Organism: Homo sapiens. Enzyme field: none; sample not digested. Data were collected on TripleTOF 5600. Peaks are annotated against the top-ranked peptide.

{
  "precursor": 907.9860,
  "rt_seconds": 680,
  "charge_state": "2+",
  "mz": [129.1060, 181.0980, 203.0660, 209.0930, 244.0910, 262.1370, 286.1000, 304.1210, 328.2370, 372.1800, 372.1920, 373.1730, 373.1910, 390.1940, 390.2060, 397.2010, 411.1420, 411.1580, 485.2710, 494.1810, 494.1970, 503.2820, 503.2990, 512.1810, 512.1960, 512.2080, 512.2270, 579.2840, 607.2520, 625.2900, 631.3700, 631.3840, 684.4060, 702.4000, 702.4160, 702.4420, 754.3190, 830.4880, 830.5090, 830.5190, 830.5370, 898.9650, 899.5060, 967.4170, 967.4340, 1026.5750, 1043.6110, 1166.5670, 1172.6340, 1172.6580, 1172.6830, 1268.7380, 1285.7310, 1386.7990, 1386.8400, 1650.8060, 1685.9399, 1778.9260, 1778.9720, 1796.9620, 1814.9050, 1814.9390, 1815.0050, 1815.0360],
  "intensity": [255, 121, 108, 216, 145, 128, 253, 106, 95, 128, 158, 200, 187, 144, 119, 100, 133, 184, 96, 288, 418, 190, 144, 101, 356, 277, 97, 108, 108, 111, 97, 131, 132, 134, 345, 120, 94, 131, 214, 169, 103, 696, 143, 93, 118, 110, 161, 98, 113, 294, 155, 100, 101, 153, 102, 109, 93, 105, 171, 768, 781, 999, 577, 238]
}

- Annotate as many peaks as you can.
  262.1370 [y2+ +DK]; 390.1940 [y3+ +Q]; 503.2820 [y4+ +I]; 631.3840 [y5+ +K]; 702.4160 [y6+ +A]; 830.5090 [y7+ +K]; 1043.6110 [y9+ +NV]; 1172.6580 [y10+ +E]; 1285.7310 [y11+ +I]; 1386.7990 [y12+ +T]; 1685.9399 [y15+ +PSD]; 372.1920 [y3-H2O+]; 373.1730 [y3-NH3+]; 485.2710 [y4-H2O+]; 684.4060 [y6-H2O+]; 1026.5750 [y9-NH3+]; 1268.7380 [y11-NH3+]; 209.0930 [b2-H2O+]; 411.1580 [b4-H2O+]; 512.1960 [b5-H2O+]; 625.2900 [b6-H2O+]; 754.3190 [b7-H2O+]; 967.4340 [b9-H2O+]; 1166.5670 [b11-H2O+]; 1650.8060 [b15-H2O+]; 898.9650 [parent-H2O++]; 1814.9390 [parent+]; 328.2370 [int(KAK)]

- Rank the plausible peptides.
  EPSDTIENVKAKIQDK
Conf.: near certain

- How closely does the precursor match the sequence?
  That is an error of +8.4 ppm, since the calculated m/z is 907.9784.

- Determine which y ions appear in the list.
  y2, y3, y4, y5, y6, y7, y9, y10, y11, y12 and y15.